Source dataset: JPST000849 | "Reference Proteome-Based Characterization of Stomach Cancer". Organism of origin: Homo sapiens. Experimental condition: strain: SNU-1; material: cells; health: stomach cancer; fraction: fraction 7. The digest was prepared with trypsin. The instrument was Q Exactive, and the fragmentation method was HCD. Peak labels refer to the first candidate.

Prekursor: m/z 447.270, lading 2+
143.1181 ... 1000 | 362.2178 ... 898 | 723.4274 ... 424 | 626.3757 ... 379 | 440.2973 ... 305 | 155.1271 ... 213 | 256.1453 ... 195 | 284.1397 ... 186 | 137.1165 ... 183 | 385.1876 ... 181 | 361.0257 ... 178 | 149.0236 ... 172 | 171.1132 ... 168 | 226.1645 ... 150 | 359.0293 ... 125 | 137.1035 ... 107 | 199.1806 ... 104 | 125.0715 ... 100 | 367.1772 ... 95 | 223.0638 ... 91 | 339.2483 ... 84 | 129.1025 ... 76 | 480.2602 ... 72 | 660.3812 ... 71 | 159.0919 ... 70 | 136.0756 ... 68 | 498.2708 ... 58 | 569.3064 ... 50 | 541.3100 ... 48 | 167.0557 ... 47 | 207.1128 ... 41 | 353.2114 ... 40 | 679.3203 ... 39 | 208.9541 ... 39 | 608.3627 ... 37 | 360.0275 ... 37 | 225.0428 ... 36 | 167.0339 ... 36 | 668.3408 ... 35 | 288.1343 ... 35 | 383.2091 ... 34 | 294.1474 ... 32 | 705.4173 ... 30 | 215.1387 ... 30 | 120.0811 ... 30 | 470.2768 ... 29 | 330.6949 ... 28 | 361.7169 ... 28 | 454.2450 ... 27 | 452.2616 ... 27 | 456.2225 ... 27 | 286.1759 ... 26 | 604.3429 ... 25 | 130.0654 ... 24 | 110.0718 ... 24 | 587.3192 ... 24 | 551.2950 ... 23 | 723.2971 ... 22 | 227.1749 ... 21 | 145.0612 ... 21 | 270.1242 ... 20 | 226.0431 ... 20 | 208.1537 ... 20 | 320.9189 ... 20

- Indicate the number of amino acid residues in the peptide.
  It contains 8 residues.

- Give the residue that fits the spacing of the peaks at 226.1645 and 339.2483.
  The observed gap, 113.0838, agrees with the residue mass of leucine or isoleucine (L/I), 113.0841.

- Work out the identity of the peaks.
  * 155.1271 = y1
* 226.1645 = y2
* 339.2483 = y3
* 440.2973 = y4
* 626.3757 = y5
* 723.4274 = y6
* 362.2178 = y6^2
* 171.1132 = b2
* 454.2450 = b4
* 137.1165 = y1-H2O
* 208.1537 = y2-H2O
* 608.3627 = y5-H2O
* 705.4173 = y6-H2O
* 353.2114 = y6-H2O^2
* 143.1181 = a2
* 215.1387 = internal-TL
* 256.1453 = internal-PW-CO
* 270.1242 = internal-WT-H2O
* 284.1397 = internal-PW
* 286.1759 = internal-TLA
* 288.1343 = internal-WT
* 367.1772 = internal-PWT-H2O
* 385.1876 = internal-PWT
* 498.2708 = internal-LPWT
* 569.3064 = internal-PWTLA
* 159.0919 = immonium W

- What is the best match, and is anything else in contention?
  GLPWTLAK(+8.01), probability 99%

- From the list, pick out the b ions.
  b2 and b4.